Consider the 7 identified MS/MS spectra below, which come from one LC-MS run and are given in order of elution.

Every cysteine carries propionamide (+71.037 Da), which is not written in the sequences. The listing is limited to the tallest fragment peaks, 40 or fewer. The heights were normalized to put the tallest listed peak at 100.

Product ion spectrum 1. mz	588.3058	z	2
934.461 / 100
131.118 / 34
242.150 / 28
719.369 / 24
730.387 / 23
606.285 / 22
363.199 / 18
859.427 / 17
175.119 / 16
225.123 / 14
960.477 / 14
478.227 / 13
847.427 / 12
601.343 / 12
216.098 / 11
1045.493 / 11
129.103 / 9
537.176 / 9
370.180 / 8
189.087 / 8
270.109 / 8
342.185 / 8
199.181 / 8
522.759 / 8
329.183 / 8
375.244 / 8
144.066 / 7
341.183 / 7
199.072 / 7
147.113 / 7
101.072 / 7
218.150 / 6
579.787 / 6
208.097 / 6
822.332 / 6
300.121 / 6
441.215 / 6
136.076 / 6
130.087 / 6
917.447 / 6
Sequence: LQSQLQDTSR [0.99]
Chemical formula: C47H82N16O19; Monoisotopic mass: 1174.5942 Da; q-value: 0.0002; Measured neutral mass: 1174.597 Da
Ions assigned: [(175.119, "y1"), (363.199, "y3"), (478.227, "y4"), (606.285, "y5"), (719.369, "y6"), (847.427, "y7"), (934.461, "y8"), (242.150, "b2"), (329.183, "b3"), (1045.493, "y9-NH3"), (522.759, "y9-H2O 2+"), (225.123, "b2-NH3"), (579.787, "prec-NH3 2+"), (189.087, "internal TS"), (216.098, "internal QS"), (101.072, "imm. Q")]

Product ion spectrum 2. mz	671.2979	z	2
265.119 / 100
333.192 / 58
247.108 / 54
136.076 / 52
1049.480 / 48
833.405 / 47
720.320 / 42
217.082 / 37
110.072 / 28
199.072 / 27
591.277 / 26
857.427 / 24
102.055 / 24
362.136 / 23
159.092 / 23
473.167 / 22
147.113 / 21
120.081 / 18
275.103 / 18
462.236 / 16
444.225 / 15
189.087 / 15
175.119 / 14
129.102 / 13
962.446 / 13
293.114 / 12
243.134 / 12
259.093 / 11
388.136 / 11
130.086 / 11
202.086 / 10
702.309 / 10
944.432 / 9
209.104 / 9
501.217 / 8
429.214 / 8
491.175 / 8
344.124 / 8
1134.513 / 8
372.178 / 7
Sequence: EYSELEEEWK [0.99]
Chemical formula: C60H84N12O23; Monoisotopic mass: 1340.5772 Da; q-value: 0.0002; Measured neutral mass: 1340.581 Da
Ions assigned: [(147.113, "y1"), (333.192, "y2"), (462.236, "y3"), (591.277, "y4"), (720.320, "y5"), (833.405, "y6"), (962.446, "y7"), (1049.480, "y8"), (293.114, "b2"), (129.102, "y1-H2O"), (130.086, "y1-NH3"), (444.225, "y3-H2O"), (702.309, "y5-H2O"), (944.432, "y7-H2O"), (275.103, "b2-H2O"), (362.136, "b3-H2O"), (491.175, "b4-H2O"), (102.055, "a1"), (265.119, "a2"), (189.087, "internal SE-CO"), (199.072, "internal SE-H2O"), (217.082, "internal SE"), (243.134, "internal EL"), (259.093, "internal EE"), (372.178, "internal ELE"), (388.136, "internal EEE"), (501.217, "internal ELEE"), (136.076, "imm. Y"), (159.092, "imm. W")]

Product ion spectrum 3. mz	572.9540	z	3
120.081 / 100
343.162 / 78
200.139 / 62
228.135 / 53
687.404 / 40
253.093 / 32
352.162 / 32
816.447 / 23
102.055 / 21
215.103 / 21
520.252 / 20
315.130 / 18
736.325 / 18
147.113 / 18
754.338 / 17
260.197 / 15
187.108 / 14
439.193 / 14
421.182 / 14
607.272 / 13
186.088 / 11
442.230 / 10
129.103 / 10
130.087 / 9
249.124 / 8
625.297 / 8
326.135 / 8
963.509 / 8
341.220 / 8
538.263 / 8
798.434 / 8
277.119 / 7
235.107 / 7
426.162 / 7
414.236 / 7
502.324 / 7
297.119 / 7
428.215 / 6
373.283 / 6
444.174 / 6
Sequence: DHVSVSEFEGQEILK [0.99]
Chemical formula: C75H117N19O27; Monoisotopic mass: 1715.8366 Da; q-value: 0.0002; Measured neutral mass: 1715.840 Da
Ions assigned: [(147.113, "y1"), (260.197, "y2"), (373.283, "y3"), (502.324, "y4"), (687.404, "y6"), (816.447, "y7"), (963.509, "y8"), (253.093, "b2"), (352.162, "b3"), (439.193, "b4"), (538.263, "b5"), (625.297, "b6"), (754.338, "b7"), (129.103, "y1-H2O"), (130.087, "y1-NH3"), (798.434, "y7-H2O"), (421.182, "b4-H2O"), (520.252, "b5-H2O"), (736.325, "b7-H2O"), (186.088, "internal GQ"), (187.108, "internal VS"), (249.124, "internal EF-CO"), (277.119, "internal EF"), (297.119, "internal EGQ-H2O"), (315.130, "internal EGQ"), (428.215, "internal GQEI"), (444.174, "internal EGQE"), (102.055, "imm. E"), (120.081, "imm. F")]

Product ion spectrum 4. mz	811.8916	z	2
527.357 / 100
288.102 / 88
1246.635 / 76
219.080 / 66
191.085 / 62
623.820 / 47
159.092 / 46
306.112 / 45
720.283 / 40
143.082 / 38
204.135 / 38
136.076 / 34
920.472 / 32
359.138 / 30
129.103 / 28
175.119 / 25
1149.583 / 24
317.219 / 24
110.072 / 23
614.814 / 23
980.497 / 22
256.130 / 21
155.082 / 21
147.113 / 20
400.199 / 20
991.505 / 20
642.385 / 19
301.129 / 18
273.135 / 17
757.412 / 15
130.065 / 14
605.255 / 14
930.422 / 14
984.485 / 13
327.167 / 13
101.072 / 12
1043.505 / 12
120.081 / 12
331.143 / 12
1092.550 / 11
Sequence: SMSAPGTAYDDPLLGK [0.99]
Chemical formula: C70H111N17O25S; Monoisotopic mass: 1621.7658 Da; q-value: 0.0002; Measured neutral mass: 1621.769 Da
Ions assigned: [(147.113, "y1"), (204.135, "y2"), (317.219, "y3"), (527.357, "y5"), (642.385, "y6"), (757.412, "y7"), (920.472, "y8"), (991.505, "y9"), (1092.550, "y10"), (1149.583, "y11"), (1246.635, "y12"), (623.820, "y12 2+"), (219.080, "b2"), (306.112, "b3"), (129.103, "y1-H2O"), (614.814, "y12-H2O 2+"), (288.102, "b3-H2O"), (359.138, "b4-H2O"), (191.085, "a2"), (155.082, "internal PG"), (256.130, "internal SAP"), (327.167, "internal APGT"), (605.255, "internal PGTAYD"), (136.076, "imm. Y")]

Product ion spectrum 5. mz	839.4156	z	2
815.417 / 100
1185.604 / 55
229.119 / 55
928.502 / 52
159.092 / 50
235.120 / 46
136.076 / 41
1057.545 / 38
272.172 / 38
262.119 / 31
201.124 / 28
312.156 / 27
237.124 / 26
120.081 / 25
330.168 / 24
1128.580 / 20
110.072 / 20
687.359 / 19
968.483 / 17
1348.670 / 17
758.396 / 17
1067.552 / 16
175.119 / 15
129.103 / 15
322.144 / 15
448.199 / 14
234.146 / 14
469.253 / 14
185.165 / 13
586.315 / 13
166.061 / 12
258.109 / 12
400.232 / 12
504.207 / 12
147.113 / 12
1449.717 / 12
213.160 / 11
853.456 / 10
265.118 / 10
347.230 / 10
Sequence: VETYGAEIGATWQPR [0.99]
Chemical formula: C75H112N20O24; Monoisotopic mass: 1676.8158 Da; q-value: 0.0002; Measured neutral mass: 1676.817 Da
Ions assigned: [(175.119, "y1"), (272.172, "y2"), (400.232, "y3"), (586.315, "y4"), (687.359, "y5"), (758.396, "y6"), (815.417, "y7"), (928.502, "y8"), (1057.545, "y9"), (1128.580, "y10"), (1185.604, "y11"), (1348.670, "y12"), (1449.717, "y13"), (229.119, "b2"), (330.168, "b3"), (312.156, "b3-H2O"), (201.124, "a2"), (237.124, "internal TY-CO"), (258.109, "internal GAE"), (265.118, "internal TY"), (136.076, "imm. Y"), (159.092, "imm. W")]

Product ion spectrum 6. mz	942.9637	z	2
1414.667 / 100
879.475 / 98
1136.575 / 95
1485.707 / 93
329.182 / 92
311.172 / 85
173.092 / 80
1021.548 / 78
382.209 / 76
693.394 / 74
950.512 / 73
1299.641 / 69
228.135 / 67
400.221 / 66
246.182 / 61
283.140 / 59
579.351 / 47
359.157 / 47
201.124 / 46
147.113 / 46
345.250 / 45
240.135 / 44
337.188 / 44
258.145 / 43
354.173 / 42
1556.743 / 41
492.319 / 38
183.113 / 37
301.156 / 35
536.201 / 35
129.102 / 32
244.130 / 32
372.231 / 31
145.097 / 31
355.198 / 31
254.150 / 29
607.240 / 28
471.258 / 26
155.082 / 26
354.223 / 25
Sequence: AGVTAADYDAAWNSFVVK [0.99]
Chemical formula: C86H125N21O27; Monoisotopic mass: 1883.9054 Da; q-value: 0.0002; Measured neutral mass: 1883.913 Da
Ions assigned: [(147.113, "y1"), (246.182, "y2"), (345.250, "y3"), (492.319, "y4"), (579.351, "y5"), (693.394, "y6"), (879.475, "y7"), (950.512, "y8"), (1021.548, "y9"), (1136.575, "y10"), (1299.641, "y11"), (1414.667, "y12"), (1485.707, "y13"), (1556.743, "y14"), (228.135, "b3"), (329.182, "b4"), (400.221, "b5"), (471.258, "b6"), (129.102, "y1-H2O"), (311.172, "b4-H2O"), (382.209, "b5-H2O"), (145.097, "internal TA-CO"), (155.082, "internal TA-H2O"), (173.092, "internal TA"), (183.113, "internal VT-H2O"), (201.124, "internal VT"), (240.135, "internal GVT-H2O"), (244.130, "internal TAA"), (258.145, "internal GVT"), (359.157, "internal TAAD")]

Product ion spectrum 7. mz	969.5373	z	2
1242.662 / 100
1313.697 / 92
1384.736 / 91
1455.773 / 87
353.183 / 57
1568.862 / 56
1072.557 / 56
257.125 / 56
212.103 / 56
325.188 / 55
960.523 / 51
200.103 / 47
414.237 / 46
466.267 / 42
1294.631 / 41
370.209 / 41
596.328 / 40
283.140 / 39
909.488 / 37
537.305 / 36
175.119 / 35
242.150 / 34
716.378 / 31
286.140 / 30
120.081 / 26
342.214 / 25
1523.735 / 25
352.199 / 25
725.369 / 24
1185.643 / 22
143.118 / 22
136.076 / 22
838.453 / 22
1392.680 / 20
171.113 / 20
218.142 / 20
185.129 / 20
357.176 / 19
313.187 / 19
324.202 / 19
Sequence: QAGILAAAGLYALEHNVAR [0.99]
Chemical formula: C86H140N26O25; Monoisotopic mass: 1937.0483 Da; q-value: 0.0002; Measured neutral mass: 1937.060 Da
Ions assigned: [(175.119, "y1"), (596.328, "y5"), (725.369, "y6"), (838.453, "y7"), (909.488, "y8"), (1072.557, "y9"), (1185.643, "y10"), (1242.662, "y11"), (1313.697, "y12"), (1384.736, "y13"), (1455.773, "y14"), (1568.862, "y15"), (200.103, "b2"), (257.125, "b3"), (370.209, "b4"), (352.199, "b4-H2O"), (353.183, "b4-NH3"), (466.267, "b5-NH3"), (537.305, "b6-NH3"), (342.214, "a4"), (960.523, "prec-H2O 2+"), (143.118, "internal GI-CO"), (171.113, "internal GI"), (185.129, "internal LA"), (242.150, "internal AGI"), (313.187, "internal AAGL"), (136.076, "imm. Y")]

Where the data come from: Protein digestion was performed with trypsin. The data come from Q Exactive.